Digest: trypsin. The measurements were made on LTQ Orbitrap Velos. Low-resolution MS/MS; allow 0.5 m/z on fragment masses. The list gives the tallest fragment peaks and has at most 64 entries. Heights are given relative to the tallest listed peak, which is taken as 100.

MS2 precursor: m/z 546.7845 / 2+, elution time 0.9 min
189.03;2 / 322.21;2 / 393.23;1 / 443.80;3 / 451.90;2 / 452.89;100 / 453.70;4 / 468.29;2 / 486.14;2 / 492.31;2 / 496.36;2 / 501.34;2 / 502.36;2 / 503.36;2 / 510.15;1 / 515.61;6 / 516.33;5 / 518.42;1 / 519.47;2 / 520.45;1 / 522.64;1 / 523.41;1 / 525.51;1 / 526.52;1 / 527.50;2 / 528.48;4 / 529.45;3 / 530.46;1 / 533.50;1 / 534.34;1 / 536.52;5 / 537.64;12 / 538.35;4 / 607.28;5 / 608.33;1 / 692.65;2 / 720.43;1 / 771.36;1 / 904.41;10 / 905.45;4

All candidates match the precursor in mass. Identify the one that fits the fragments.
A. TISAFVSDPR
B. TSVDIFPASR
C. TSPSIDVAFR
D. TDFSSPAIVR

C fits best.

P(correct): 0.99
What each peak is: 452.89 is y8++; 537.64 is prec-H2O++; 904.41 is y8; 607.28 is y5; 905.45 is y8 13C; 443.80 is y8-H2O++; 486.14 is b5; 189.03 is b2; 608.33 is y5 13C; 771.36 is b8